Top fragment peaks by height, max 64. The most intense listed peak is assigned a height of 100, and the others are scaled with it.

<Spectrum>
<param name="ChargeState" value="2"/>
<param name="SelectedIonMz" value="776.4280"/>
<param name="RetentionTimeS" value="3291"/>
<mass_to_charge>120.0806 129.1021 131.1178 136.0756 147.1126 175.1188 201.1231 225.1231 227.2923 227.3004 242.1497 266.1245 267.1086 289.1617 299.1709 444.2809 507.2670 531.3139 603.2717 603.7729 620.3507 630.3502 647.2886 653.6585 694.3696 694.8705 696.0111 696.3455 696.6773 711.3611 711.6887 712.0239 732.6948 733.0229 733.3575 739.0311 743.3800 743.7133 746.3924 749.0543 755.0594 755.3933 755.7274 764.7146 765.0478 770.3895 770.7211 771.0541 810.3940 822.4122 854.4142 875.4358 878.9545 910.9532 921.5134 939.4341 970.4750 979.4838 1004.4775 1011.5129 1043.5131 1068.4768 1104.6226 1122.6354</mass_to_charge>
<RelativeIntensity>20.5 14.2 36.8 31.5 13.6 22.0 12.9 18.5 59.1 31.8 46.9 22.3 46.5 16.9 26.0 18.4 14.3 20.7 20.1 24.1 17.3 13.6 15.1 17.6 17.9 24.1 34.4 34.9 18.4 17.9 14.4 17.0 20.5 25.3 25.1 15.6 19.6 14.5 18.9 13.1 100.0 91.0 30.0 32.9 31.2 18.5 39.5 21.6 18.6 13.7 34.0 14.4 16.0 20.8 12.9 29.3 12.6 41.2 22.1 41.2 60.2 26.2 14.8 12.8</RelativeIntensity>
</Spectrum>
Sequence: HEVTGWVLVSPLSK [fairly high, 90%]
Modified residues: none; Chemical formula: C72H114N18O20; Calculated monoisotopic mass: 1550.8457 Da; Precursor mass error: -2.7 ppm; Matched intensity: 9%; Protein match: Insulin-like growth factor-binding protein 7 (IGFBP7, Q16270); Organism: Homo sapiens; Neutral mass: 1550.841 Da; Order taken from the database: H1-E2, V3-V9, P11-S13
Fragment annotation:
mz,ion
129.1021,y(1)-18
147.1126,y(1)
267.1086,b(2)
444.2809,y(4)
531.3139,y(5)
694.3696,b(13)-18^2
694.8705,b(13)-18^2 isotope
Likely interfering peptide: LQGAHLTSILSHEEQM[Oxidation]FVNR (3+, m/z 776.06): y(1) 175.1188, b(2) 242.1497, y(2) 289.1617, b(3) 299.1709, b(5) 507.2670, b(6) 620.3507, y(6) 810.3940, b(9) 921.5134, y(7) 939.4341, y(8) 1068.4768

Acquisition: The sample was taken from Homo sapiens. Cleaved with trypsin. Peptides were fragmented with HCD and the spectra were recorded on Orbitrap Exploris 480.